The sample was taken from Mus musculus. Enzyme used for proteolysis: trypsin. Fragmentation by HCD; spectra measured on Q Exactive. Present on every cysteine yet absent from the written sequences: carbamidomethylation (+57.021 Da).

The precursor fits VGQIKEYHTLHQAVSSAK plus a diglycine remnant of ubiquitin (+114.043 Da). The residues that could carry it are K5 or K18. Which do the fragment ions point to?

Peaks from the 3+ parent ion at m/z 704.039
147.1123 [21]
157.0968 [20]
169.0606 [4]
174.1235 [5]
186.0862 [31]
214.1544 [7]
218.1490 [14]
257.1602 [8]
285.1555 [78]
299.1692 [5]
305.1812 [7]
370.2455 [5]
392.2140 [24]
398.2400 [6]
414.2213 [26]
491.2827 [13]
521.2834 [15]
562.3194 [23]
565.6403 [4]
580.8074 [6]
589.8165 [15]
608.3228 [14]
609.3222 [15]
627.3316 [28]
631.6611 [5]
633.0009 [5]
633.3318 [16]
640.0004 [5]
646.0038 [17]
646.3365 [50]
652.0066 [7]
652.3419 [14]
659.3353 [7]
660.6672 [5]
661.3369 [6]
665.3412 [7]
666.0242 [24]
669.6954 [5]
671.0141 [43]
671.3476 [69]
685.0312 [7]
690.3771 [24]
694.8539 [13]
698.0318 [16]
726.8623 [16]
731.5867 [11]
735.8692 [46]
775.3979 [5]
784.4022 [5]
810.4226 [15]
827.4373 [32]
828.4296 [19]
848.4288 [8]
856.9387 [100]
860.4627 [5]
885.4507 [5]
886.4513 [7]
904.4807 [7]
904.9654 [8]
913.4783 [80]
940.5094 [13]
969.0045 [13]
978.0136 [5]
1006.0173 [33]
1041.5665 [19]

The site is K5, that is, VGQIK(gg)EYHTLHQAVSSAK. K5 fits y12 2+ at 671.3476, y13 2+ at 735.8692 and y8 at 827.4373; the alternative, K18, fails to.

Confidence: 0.99
Fragment ions:
- y1, 147.1123
- b2, 157.0968
- int. GQ, 186.0862
- y2, 218.1490
- a3, 257.1602
- b3, 285.1555
- int. GQI, 299.1692
- y3, 305.1812
- a4, 370.2455
- y4, 392.2140
- b4, 398.2400
- y8 2+, 414.2213
- y5, 491.2827
- y10 2+, 521.2834
- y6, 562.3194
- y11-H2O 2+, 580.8074
- y11 2+, 589.8165
- y15 3+, 609.3222
- b10-H2O 2+, 633.3318
- y16 3+, 652.0066
- y16 3+ isotope, 652.3419
- y17 3+, 671.0141
- y12 2+, 671.3476
- y7, 690.3771
- precursor-H2O 3+, 698.0318
- y13-H2O 2+, 726.8623
- y13 2+, 735.8692
- b13 2+, 810.4226
- y8, 827.4373
- y14-NH3 2+, 848.4288
- y14 2+, 856.9387
- y15-H2O 2+, 904.4807
- y15-NH3 2+, 904.9654
- y15 2+, 913.4783
- y9, 940.5094
- y16-NH3 2+, 969.0045
- y17 2+, 1006.0173
- y10, 1041.5665